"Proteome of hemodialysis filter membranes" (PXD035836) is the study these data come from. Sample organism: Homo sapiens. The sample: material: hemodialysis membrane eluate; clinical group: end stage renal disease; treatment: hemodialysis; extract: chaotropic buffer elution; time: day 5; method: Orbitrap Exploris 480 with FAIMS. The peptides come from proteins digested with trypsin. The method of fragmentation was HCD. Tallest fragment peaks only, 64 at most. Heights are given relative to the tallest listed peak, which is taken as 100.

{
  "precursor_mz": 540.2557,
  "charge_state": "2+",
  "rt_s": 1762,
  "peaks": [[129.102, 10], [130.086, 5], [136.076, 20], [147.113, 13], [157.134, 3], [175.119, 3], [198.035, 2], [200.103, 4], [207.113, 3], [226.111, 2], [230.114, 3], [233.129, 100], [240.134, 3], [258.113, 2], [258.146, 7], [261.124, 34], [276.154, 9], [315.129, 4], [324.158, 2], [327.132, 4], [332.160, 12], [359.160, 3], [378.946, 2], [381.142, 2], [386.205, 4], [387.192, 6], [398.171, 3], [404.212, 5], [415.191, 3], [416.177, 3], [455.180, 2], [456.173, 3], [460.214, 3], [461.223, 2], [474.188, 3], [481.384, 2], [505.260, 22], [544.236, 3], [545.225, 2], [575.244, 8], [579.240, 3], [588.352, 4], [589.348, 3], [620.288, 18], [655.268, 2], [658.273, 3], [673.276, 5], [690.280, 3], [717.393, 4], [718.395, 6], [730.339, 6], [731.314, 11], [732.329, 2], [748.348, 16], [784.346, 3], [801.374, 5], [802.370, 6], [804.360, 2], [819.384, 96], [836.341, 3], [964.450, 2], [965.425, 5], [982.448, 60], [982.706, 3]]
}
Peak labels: y1 at 147.113, y2 at 276.154, y3 at 404.212, y4 at 505.260, y5 at 620.288, y6 at 748.348, y7 at 819.384, y8 at 982.448, b2 at 261.124, b3 at 332.160, b4 at 460.214, b5 at 575.244, b7 at 804.360, y1-H2O at 129.102, y1-NH3 at 130.086, y2-H2O at 258.146, y3-H2O at 386.205, y3-NH3 at 387.192, y6-H2O at 730.339, y6-NH3 at 731.314, y7-H2O at 801.374, y8-NH3 at 965.425, a2 at 233.129, internal AQ at 200.103, internal TQ at 230.114, internal AQD at 315.129, internal AQDT at 416.177, Imm-Y at 136.076
Proposed sequence: PYAQDTQEK [firm, 99%]
Modified residues: none; Elemental formula: C46H70N12O18; Theoretical neutral mass: 1078.4931 Da; Precursor mass error: +3.5 ppm; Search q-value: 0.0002; Protein match: Apolipoprotein A-IV (APOA4, P06727); Protein's organism: Homo sapiens; Precursor neutral mass: 1078.497 Da; Termini: one end was not made by the enzyme; Residues the ladder does not order: none